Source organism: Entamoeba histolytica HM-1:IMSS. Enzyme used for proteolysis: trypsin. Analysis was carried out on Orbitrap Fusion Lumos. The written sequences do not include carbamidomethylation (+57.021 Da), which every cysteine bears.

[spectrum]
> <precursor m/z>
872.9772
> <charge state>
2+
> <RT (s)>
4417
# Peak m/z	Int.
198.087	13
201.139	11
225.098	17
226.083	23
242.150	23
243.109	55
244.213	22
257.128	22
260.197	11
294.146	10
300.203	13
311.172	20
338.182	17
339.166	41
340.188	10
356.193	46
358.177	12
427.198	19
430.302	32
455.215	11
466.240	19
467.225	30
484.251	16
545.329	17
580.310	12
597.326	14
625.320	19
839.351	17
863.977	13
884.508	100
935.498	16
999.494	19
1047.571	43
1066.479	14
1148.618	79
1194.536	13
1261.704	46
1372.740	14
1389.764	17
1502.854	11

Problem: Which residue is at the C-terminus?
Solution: It is lysine (K).

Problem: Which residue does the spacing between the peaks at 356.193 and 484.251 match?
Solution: Gap 128.058: glutamine (Q), residue mass 128.059.

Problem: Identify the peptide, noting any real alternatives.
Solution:
#1 QNLQITYPLEN(deam)GIIK (high)

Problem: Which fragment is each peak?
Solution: 225.10: b2-H2O, 226.08: b2-NH3, 242.15: LQ internal, 243.11: b2, 260.20: y2, 338.18: b3-H2O, 339.17: b3-NH3, 340.19: PLE internal, 356.19: b3, 430.30: y4, 455.22: PLEN(deam) internal, 466.24: b4-H2O, 467.23: b4-NH3, 484.25: b4, 545.33: y5, 580.31: b5-NH3, 625.32: PLEN(deam)GI internal, 863.98: precursor-H2O++, 884.51: y8, 1047.57: y9, 1148.62: y10, 1261.70: y11, 1372.74: y12-NH3, 1389.76: y12, 1502.85: y13